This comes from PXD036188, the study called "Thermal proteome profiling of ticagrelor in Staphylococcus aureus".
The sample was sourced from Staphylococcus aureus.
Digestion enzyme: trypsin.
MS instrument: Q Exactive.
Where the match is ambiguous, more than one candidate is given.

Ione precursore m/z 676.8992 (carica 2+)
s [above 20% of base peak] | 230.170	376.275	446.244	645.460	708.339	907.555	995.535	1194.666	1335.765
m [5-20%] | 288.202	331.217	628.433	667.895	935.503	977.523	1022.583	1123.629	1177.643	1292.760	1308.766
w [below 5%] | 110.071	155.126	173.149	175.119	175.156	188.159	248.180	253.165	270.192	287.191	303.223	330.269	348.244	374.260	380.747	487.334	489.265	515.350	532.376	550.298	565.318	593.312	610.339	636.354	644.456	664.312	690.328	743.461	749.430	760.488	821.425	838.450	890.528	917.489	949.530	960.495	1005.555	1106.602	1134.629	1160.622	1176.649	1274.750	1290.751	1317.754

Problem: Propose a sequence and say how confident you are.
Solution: [+229.1629]-TDFDLRK[+229.1629] (prob. 0.99)

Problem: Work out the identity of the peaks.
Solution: 230.170: tag ion | 270.192: internal LR | 303.223: a1 | 331.217: b1 | 376.275: y1 | 380.747: y4++ | 446.244: b2 | 489.265: b6++ | 515.350: y2-NH3 | 532.376: y2 | 565.318: a3 | 593.312: b3 | 628.433: y3-NH3 | 645.460: y3 | 667.895: parent-H2O++ | 690.328: b4-H2O | 708.339: b4 | 743.461: y4-NH3 | 760.488: y4 | 821.425: b5 | 890.528: y5-NH3 | 907.555: y5 | 949.530: a6 | 960.495: b6-NH3 | 977.523: b6 | 1005.555: y6-NH3 | 1022.583: y6

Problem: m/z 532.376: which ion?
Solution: Assignment for m/z 532.376: y2, i.e. the last 2 residues (RK), charge 1+.